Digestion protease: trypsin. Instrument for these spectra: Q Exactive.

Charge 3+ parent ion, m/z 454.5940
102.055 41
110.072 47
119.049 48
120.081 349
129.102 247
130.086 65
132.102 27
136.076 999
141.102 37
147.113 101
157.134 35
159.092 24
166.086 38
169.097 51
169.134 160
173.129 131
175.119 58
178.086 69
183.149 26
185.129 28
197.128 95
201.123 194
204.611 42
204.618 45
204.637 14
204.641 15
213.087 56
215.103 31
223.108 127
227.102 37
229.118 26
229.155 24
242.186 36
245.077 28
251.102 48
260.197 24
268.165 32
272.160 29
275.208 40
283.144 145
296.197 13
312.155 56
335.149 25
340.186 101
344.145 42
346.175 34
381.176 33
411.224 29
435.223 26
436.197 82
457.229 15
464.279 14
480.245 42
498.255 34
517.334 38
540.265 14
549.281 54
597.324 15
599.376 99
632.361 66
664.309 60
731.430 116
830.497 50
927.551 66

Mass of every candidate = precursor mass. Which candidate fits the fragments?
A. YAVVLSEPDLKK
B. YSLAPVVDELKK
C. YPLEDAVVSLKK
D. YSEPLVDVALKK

Select B (YSLAPVVDELKK). Number of matched b and y ions: 2 for A, 10 for B, 2 for C and 3 for D.

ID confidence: near certain
Peak assignments:
imm(E)	102.06
y(1)-H2O	129.10
y(1)-NH3	130.09
imm(Y)	136.08
y(1)	147.11
a(2)	223.11
b(2)	251.10
APV internal	268.17
SLA internal	272.16
y(2)	275.21
PVV internal	296.20
VDE internal	344.15
b(3)-H2O	346.18
PVVD internal	411.22
b(4)	435.22
VDEL internal	457.23
y(8) 2+	464.28
y(4)	517.33
PVVDE internal	540.27
y(5)	632.36
y(6)	731.43
y(7)	830.50
y(8)	927.55